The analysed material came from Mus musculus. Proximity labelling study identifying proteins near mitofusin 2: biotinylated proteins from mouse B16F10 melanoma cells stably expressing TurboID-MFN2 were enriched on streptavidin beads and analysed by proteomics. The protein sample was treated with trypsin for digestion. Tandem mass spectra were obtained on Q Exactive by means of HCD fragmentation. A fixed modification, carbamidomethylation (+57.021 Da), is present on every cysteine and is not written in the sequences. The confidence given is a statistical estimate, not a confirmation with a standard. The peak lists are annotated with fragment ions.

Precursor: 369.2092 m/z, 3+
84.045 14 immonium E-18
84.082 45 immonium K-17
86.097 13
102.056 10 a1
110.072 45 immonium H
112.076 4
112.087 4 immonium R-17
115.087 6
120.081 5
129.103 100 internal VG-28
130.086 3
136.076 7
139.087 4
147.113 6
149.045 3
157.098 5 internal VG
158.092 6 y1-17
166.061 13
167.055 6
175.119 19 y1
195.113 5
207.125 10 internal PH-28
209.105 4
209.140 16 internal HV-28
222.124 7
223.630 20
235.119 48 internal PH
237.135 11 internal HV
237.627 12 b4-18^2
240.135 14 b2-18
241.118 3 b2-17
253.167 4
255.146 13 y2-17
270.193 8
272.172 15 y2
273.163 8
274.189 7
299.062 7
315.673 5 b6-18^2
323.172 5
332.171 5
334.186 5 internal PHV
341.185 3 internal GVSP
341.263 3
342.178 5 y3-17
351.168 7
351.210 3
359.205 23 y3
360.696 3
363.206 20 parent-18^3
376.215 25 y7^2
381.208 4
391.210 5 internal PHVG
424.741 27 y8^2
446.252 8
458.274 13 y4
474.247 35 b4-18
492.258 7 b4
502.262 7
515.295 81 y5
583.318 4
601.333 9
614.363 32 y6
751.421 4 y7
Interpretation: EKPHVGVSPR
Probability: 99%
Modified residues: none; Monoisotopic mass: 1104.6040 Da; Share of listed intensity explained: 77%; Backbone bonds with an ion: 8 of 9; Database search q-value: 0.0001; Source protein: Lysine-specific demethylase 9 (Rsbn1, Q80T69); Residues: 73-82; Species: Mus musculus